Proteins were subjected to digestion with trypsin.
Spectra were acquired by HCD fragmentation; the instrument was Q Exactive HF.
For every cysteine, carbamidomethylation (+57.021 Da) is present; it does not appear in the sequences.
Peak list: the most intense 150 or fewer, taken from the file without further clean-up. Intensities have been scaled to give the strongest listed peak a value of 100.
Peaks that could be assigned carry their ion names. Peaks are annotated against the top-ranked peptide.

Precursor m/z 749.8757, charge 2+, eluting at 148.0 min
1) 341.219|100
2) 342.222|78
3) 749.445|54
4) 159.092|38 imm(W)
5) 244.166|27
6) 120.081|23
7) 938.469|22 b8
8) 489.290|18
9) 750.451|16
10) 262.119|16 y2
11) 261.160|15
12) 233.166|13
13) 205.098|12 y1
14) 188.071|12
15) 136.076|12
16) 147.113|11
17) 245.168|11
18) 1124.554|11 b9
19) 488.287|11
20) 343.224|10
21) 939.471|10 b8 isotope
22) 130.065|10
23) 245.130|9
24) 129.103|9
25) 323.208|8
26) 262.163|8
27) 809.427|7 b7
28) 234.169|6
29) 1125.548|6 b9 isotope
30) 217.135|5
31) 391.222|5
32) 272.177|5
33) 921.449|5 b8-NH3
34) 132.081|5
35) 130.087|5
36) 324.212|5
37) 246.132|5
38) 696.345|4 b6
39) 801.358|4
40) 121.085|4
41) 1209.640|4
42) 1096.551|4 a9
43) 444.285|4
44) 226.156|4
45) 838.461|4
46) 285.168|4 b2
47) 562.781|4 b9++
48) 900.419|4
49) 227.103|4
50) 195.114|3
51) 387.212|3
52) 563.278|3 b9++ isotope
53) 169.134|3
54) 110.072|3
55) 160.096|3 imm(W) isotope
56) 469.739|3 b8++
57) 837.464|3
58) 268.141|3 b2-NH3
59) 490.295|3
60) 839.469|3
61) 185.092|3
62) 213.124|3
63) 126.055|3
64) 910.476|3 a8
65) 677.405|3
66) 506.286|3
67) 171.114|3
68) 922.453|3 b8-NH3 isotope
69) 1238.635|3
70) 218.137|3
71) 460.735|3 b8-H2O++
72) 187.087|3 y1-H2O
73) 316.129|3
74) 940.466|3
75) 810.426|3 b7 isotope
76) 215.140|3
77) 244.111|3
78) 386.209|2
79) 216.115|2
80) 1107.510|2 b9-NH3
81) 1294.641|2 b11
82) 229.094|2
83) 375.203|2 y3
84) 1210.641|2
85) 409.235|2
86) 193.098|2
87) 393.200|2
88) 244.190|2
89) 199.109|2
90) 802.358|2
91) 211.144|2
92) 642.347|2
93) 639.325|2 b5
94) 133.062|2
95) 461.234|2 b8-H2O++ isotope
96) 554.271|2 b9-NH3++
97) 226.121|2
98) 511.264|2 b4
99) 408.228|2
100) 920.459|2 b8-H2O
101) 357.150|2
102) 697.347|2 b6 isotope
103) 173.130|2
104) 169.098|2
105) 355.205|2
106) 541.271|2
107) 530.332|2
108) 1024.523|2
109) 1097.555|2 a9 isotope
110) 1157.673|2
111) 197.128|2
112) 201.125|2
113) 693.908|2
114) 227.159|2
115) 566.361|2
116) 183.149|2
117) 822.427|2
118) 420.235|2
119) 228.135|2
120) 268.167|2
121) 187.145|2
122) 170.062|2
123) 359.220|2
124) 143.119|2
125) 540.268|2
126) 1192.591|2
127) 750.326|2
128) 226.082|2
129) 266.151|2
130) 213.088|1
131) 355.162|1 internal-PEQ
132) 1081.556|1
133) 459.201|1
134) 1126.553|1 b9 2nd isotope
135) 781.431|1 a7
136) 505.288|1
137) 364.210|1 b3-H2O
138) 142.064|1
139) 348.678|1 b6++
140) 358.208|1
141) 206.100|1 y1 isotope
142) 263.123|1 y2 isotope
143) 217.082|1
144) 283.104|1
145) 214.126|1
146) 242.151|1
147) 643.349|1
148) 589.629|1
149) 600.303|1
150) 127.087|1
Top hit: QRPEQGLEWIGW (confidence 99%)
Modifications: none | Calculated mass: 1497.7365 Da | Precursor mass error: +0.3 ppm | Share of listed intensity explained: 23% | Neutral mass: 1497.737 Da | Specificity: one end was not made by the enzyme | Stretches of unproven order: Q1-R2, P3-E4